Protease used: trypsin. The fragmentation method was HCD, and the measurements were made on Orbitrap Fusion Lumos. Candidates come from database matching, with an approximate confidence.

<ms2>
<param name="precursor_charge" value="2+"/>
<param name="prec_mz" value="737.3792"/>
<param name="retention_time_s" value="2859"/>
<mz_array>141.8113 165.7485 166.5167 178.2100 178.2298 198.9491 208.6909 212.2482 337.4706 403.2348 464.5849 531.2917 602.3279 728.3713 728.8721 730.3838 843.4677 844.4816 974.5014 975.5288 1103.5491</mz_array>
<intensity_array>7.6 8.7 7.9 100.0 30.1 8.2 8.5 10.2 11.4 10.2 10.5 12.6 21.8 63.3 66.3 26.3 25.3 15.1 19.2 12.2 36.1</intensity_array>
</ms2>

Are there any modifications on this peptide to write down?
Yes, it bears a diglycine remnant of ubiquitin on K2.

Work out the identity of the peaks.
403.23 [y3+]; 531.29 [y4+]; 602.33 [y5+]; 728.37 [precursor-H2O++]; 728.87 [precursor-NH3++]; 730.38 [y6+]; 843.47 [y7+]; 974.50 [y8+]; 1103.55 [y9+]

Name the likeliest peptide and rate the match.
QK(+114.04)EMLQAQLDR
Confidence: 0.99

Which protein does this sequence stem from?
Stalled ribosome sensor GCN1 (GCN1, Q92616), residues 830 to 840.

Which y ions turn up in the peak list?
y3, y4, y5, y6, y7, y8 and y9.